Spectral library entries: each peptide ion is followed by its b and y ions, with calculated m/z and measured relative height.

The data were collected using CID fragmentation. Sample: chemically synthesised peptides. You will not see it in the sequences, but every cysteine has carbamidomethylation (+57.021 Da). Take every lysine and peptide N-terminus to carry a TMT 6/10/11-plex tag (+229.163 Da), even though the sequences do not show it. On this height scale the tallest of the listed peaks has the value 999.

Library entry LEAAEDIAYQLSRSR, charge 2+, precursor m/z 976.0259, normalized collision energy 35
(343.254,108) b(1)
(455.249,12) y(7)++
(472.297,144) b(2)
(490.767,48) y(8)++
(505.284,36) y(4)
(543.334,108) b(3)
(547.309,72) y(9)++
(604.823,24) y(10)++
(614.371,108) b(4)
(618.368,48) y(5)
(669.344,24) y(11)++
(704.863,36) y(12)++
(740.381,229) y(13)++
(743.414,193) b(5)
(746.427,48) y(6)
(804.902,84) y(14)++
(845.454,132) b(13)++
(858.441,999) b(6)
(888.970,169) b(14)++
(909.490,96) y(7)
(980.527,12) y(8)
(1042.562,84) b(8)
(1093.611,578) y(9)
(1205.625,60) b(9)
(1208.638,120) y(10)
(1333.684,60) b(10)
(1337.681,24) y(11)
(1408.718,60) y(12)
(1446.768,48) b(11)
(1479.755,108) y(13)
(1533.800,24) b(12)
(1608.798,60) y(14)
(1776.933,96) b(14)

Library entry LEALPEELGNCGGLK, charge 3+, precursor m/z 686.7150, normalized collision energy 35
(343.254,20) b(1)
(376.276,999) y(1)
(382.220,50) y(5)++
(439.242,50) y(6)++
(467.753,120) y(7)++
(472.297,90) b(2)
(489.360,310) y(2)
(524.295,140) y(8)++
(543.334,40) b(3)
(546.381,160) y(3)
(588.816,80) y(9)++
(603.403,430) y(4)
(653.337,80) y(10)++
(656.418,609) b(4)
(701.864,70) y(11)++
(753.471,140) b(5)
(758.406,30) y(12)++
(763.433,110) y(5)
(793.924,10) y(13)++
(858.445,559) y(14)++
(877.476,60) y(6)
(882.513,100) b(6)
(934.498,100) y(7)
(1011.556,200) b(7)
(1047.582,10) y(8)
(1124.640,130) b(8)
(1181.661,40) b(9)
(1295.704,20) b(10)

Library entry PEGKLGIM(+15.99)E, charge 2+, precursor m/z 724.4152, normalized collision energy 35
(295.096,30) y(2)
(435.776,140) b(4)++
(456.266,380) b(2)
(492.318,250) b(5)++
(513.287,40) b(3)
(520.829,340) b(6)++
(577.371,999) b(7)++
(578.285,90) y(5)
(650.889,649) b(8)++
(870.545,100) b(4)
(935.543,30) y(6)
(983.629,50) b(5)
(992.565,290) y(7)
(1040.651,40) b(6)
(1121.607,20) y(8)
(1153.734,80) b(7)

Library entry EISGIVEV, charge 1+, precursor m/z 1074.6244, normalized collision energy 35
(359.213,90) b(1)
(472.297,140) b(2)
(559.329,130) b(3)
(616.350,350) b(4)
(716.419,10) y(7)
(729.434,899) b(5)
(828.503,859) b(6)
(957.545,999) b(7)

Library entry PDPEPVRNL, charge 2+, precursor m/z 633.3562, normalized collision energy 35
(442.250,999) b(2)
(510.787,50) b(7)++
(567.809,120) b(8)++
(598.367,150) y(5)
(668.345,110) b(4)
(824.462,959) y(7)
(864.466,20) b(6)

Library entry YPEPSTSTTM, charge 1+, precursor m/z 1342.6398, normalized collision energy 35
(393.234,110) b(1)
(490.286,20) b(2)
(619.329,589) b(3)
(716.382,20) b(4)
(724.318,589) y(7)
(803.414,110) b(5)
(853.361,10) y(8)
(904.461,130) b(6)
(950.414,999) y(9)
(991.493,180) b(7)
(1092.541,210) b(8)
(1193.589,310) b(9)

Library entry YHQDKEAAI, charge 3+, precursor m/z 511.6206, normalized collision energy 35
(265.650,67) b(2)++
(274.176,67) y(3)
(329.679,133) b(3)++
(380.742,67) y(5)++
(387.193,400) b(4)++
(393.234,200) b(1)
(438.255,200) y(6)++
(502.285,999) y(7)++
(530.292,466) b(2)
(565.822,333) b(5)++
(630.343,200) b(6)++
(665.861,333) b(7)++
(701.380,266) b(8)++
(760.477,67) y(5)
(875.504,67) y(6)

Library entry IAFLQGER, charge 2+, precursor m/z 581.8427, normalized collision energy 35
(175.119,180) y(1)
(343.254,390) b(1)
(361.183,60) y(3)
(414.291,280) b(2)
(489.242,70) y(4)
(561.360,490) b(3)
(602.326,160) y(5)
(674.444,470) b(4)
(749.394,320) y(6)
(802.502,509) b(5)
(820.431,999) y(7)
(859.524,170) b(6)
(988.567,819) b(7)

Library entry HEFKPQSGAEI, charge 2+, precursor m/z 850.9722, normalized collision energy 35
(367.229,60) b(1)
(476.235,10) y(5)
(496.272,100) b(2)
(549.329,10) b(5)++
(613.358,100) b(6)++
(643.340,210) b(3)
(656.874,90) b(7)++
(685.385,150) b(8)++
(701.346,230) y(7)
(720.904,380) b(9)++
(785.425,999) b(10)++
(1000.598,270) b(4)
(1058.604,70) y(8)
(1205.673,130) y(9)
(1334.715,70) y(10)

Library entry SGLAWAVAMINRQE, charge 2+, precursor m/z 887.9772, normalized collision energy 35
(317.202,48) b(1)
(374.224,119) b(2)
(487.308,238) b(3)
(546.263,95) y(4)
(558.345,333) b(4)
(644.827,48) y(11)++
(659.347,119) y(5)
(701.369,48) y(12)++
(729.880,71) y(13)++
(744.424,333) b(5)
(750.421,357) b(12)++
(790.388,214) y(6)
(814.451,999) b(13)++
(815.461,856) b(6)
(861.425,357) y(7)
(914.530,285) b(7)
(960.493,262) y(8)
(985.567,309) b(8)
(1031.530,404) y(9)
(1116.607,190) b(9)
(1217.609,357) y(10)
(1229.691,143) b(10)
(1288.647,214) y(11)
(1343.734,71) b(11)
(1401.731,48) y(12)
(1458.752,95) y(13)